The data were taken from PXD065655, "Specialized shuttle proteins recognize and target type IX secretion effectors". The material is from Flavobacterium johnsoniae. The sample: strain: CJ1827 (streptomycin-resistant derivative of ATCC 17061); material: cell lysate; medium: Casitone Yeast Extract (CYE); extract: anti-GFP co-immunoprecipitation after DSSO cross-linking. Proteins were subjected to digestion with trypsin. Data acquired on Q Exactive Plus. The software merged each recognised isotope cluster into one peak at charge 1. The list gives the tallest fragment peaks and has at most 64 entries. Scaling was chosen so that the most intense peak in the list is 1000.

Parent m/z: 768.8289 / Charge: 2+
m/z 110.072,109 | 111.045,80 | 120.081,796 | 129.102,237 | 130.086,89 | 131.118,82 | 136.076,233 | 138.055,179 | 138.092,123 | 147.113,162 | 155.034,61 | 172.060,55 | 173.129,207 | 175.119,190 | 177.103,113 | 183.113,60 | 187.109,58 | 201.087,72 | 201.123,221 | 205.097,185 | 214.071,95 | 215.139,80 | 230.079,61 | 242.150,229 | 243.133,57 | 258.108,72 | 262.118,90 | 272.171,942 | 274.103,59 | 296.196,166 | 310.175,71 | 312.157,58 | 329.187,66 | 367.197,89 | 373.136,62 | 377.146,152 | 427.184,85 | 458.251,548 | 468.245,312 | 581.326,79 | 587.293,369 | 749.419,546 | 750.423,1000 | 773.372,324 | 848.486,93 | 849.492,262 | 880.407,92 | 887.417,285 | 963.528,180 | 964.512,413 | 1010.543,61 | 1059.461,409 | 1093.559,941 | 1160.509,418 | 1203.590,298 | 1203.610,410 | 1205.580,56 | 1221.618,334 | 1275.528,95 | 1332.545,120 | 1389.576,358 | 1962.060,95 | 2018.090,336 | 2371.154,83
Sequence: FGGDTD[Carbamidomethyl]NWEWPR
Conf.: 90%
PTMs: carbamidomethylation on D6; Chemical formula: C69H89N19O22; Precursor mass error: +0.2 ppm; Share of listed intensity explained: 39%; Backbone bonds with an ion: 11 of 11; Measured neutral mass: 1535.643 Da; Order taken from the database: none
Peak annotations: y1+ +R 175.119 | y2+ +P 272.171 | y3+ +W 458.251 | y4+ +E 587.293 | y5+ +W 773.372 | y6+ +N 887.417 | y7+ +D[Carbamidomethyl] 1059.461 | y8+ +T 1160.509 | y9+ +D 1275.528 | y10+ +G 1332.545 | y11+ +G 1389.576 | b2+ +FG 205.097 | b3+ +G 262.118 | b4+ +D 377.146 | a2+ 177.103 | internal-GGD 230.079 | internal-GDT 274.103 | immonium F 120.081